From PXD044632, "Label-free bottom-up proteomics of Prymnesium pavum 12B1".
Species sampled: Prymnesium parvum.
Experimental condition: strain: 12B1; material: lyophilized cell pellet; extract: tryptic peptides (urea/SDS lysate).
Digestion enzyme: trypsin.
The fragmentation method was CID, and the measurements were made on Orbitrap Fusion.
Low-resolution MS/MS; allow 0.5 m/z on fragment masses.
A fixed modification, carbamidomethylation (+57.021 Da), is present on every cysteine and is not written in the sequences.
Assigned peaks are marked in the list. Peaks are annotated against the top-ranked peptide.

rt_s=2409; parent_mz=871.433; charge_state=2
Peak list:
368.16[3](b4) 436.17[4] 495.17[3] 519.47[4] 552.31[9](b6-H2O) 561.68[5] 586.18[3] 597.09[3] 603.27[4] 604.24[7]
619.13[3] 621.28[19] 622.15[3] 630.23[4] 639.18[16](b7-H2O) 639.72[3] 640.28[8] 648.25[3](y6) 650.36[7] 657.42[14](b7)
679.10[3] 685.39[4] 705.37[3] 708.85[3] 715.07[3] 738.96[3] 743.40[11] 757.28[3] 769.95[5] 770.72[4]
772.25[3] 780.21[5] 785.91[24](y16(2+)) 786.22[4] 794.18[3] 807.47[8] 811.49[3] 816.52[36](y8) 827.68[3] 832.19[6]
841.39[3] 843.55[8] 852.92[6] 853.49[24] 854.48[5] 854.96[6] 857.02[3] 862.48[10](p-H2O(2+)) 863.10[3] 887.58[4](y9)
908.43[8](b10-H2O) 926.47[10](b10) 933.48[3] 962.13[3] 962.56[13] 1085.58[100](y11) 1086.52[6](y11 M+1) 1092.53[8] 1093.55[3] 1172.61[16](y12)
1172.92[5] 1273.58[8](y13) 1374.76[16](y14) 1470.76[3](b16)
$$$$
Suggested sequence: GNPVTTSPTAPASSTTPR [near certain]
PTMs: none
Formula: C72H120N22O28
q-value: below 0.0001
Source protein: Uncharacterized protein (AB1Y20_013060, A0AB34IKC8)
Position in protein: 31-48